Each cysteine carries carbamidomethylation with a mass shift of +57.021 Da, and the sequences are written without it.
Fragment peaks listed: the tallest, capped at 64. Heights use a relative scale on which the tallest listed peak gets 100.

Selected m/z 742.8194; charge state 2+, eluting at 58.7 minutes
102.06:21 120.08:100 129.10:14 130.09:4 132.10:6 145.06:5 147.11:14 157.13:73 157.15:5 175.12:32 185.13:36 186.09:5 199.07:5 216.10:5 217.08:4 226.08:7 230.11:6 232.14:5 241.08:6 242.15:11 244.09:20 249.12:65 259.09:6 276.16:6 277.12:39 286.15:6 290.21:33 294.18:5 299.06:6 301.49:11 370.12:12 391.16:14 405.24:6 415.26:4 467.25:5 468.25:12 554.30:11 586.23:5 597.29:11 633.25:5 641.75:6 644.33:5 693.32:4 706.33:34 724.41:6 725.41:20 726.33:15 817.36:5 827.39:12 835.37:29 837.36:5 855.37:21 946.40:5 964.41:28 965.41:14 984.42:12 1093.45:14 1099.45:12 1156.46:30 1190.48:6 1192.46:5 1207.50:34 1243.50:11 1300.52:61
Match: ALGSGDEEEESSFK [near certain, 99%]
Modifications: none; Formula: C61H93N15O28; Calculated monoisotopic mass: 1483.6314 Da; Mass error: -4.8 ppm; Intensity explained: 48%; Cleavages seen: 11 of 13; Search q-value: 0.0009; Observed mass: 1483.624 Da; Cleavage: one end was not made by the enzyme
Peak annotations: 147.11 -> y1; 294.18 -> y2; 468.25 -> y4; 597.29 -> y5; 726.33 -> y6; 855.37 -> y7; 984.42 -> y8; 1099.45 -> y9; 1156.46 -> y10; 1243.50 -> y11; 1300.52 -> y12; 185.13 -> b2; 242.15 -> b3; 129.10 -> y1-H2O; 130.09 -> y1-NH3; 837.36 -> y7-H2O; 641.75 -> y12-H2O(2+); 157.13 -> a2; 145.06 -> int. GS; 199.07 -> int. ES-H2O; 217.08 -> int. ES; 241.08 -> int. EE-H2O; 259.09 -> int. EE; 102.06 -> Imm-E; 120.08 -> Imm-F

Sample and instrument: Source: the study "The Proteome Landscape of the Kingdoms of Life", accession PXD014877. For digestion, trypsin was used. The spectra come from Q Exactive, and fragmentation was by HCD.